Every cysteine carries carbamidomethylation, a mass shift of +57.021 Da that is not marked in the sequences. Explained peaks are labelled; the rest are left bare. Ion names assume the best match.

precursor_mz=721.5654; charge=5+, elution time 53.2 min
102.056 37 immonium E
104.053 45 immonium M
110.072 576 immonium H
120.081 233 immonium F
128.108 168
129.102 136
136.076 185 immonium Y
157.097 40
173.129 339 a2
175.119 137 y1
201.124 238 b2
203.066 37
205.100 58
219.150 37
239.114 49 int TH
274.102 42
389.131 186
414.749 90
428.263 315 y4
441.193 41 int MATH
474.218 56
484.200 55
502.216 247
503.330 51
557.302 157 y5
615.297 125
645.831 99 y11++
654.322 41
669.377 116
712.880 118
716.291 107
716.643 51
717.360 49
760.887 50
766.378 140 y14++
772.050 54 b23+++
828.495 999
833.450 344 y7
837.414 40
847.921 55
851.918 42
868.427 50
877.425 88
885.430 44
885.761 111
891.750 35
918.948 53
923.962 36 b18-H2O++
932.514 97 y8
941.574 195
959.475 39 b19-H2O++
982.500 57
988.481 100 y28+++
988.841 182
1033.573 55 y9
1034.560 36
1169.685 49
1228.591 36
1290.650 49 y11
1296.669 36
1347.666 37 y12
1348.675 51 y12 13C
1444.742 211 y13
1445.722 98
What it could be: {"VTMATHPDGFRLEGPLAAAHSPGPCTVLYEGPVR": "90%"}
Theoretical neutral mass: 3602.7762 Da
Precursor mass error: +4.0 ppm
Matched intensity: 47%
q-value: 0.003
Taxon: Homo sapiens
Residues whose order the peaks leave open: V1-T2, M3-H6, P7-H20, P24-C25, L28-Y29, G31-V33

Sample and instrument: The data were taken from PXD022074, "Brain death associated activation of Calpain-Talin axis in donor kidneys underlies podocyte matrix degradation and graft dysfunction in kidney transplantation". Species sampled: Homo sapiens. Protease: trypsin. The instrument in this experiment was Q Exactive HF.